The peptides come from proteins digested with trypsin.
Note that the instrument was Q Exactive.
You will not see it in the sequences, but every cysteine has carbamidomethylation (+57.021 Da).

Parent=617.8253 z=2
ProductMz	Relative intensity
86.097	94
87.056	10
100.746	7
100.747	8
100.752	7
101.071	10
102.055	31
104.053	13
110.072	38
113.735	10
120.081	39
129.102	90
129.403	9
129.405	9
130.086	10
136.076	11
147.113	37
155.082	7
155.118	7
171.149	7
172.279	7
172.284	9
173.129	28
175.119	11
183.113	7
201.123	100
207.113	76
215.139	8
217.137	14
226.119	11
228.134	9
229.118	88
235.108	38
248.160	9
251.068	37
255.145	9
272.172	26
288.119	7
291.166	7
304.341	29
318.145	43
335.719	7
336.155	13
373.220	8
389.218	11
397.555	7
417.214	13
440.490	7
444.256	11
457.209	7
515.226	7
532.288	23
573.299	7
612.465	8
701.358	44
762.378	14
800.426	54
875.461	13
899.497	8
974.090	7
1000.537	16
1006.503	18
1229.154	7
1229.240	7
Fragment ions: 175.119 [y1+], 272.172 [y2+], 373.220 [y3+], 444.256 [y4+], 573.299 [y5+], 701.358 [y6+], 800.426 [y7+], 899.497 [y8+], 1000.537 [y9+], 235.108 [b2+], 336.155 [b3+], 255.145 [y2-NH3+], 318.145 [b3-H2O+], 417.214 [b4-H2O+], 207.113 [a2+], 101.071 [imm. Q], 102.055 [imm. E], 120.081 [imm. F]
Candidate: SFTVVQEATPR, almost certain, 99%
Mods: none
Elemental formula: C54H87N15O18
Calculated monoisotopic mass: 1233.6354 Da
Precursor error: +0.6 ppm
Intensity explained: 34%
Backbone bonds with an ion: 9 of 10
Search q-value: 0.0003
Peptide ends: one end was not made by the enzyme